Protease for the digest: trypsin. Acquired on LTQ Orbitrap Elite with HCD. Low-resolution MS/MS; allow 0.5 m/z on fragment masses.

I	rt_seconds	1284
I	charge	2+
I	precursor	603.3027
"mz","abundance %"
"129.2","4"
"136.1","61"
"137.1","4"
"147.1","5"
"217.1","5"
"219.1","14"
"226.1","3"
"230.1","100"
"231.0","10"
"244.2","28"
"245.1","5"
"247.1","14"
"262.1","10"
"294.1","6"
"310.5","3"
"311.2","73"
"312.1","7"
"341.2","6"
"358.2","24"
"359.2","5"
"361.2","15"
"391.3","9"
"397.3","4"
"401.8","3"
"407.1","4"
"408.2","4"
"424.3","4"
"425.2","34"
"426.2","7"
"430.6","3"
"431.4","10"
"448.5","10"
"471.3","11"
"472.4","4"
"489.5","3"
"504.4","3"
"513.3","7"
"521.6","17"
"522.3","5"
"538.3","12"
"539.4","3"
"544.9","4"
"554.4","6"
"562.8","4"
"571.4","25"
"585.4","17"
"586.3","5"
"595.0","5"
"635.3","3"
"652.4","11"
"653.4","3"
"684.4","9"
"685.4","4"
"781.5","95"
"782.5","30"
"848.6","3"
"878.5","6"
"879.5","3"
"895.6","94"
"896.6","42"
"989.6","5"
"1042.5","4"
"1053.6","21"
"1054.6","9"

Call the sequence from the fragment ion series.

The neutral mass calculated from the precursor m/z 603.3027 and charge 2+ is 1204.591 Da.

Series: y; read from: C-terminus; start: water plus a proton (19.018):
y1 147.1: +128.1 = K/Q
y2 244.2: +97.1 = P
y3 358.2: +114.0 = N
y4 471.3: +113.1 = L/I
y5 585.4: +114.1 = N
y6 684.4: +99.0 = V
y7 781.5: +97.1 = P
y8 895.6: +114.1 = N
MH+ minus the last y ion: 310.0 = a gap that fits F + Y, or M(+15.99) + Y (order open)

b series, read from the N-terminus, starting from a proton (1.007):
b2 311.2: +310.2 = a gap that fits F + Y, or M(+15.99) + Y (order open)
b3 425.2: +114.0 = N
b ion 848.6: +423.4 = an unread stretch
MH+ - H2O - last b ion: 339.0 = an unread stretch

These steps get as far as (310.2 Da)NPVNLNP(K/Q), leaving the gaps open. L stands for leucine or isoleucine, which have the same mass.

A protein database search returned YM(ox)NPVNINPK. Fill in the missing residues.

YM(ox) accounts for the 310.2 gap (calc. 310.099).
The peptide's calculated mass is 1204.591 Da.

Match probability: 0.99
Ion assignments:
129.2 y1-18
147.1 y1
226.1 y2-18
244.2 y2
311.2 b2
341.2 y3-17
358.2 y3
359.2 y3 M+1
391.3 y7^2+
397.3 a3
407.1 b3-18
408.2 b3-17
425.2 b3
426.2 b3 M+1
448.5 y8^2+
471.3 y4
472.4 y4 M+1
585.4 y5
586.3 y5 M+1
684.4 y6
685.4 y6 M+1
781.5 y7
782.5 y7 M+1
848.6 b7
878.5 y8-17
879.5 y8-17 M+1
895.6 y8
896.6 y8 M+1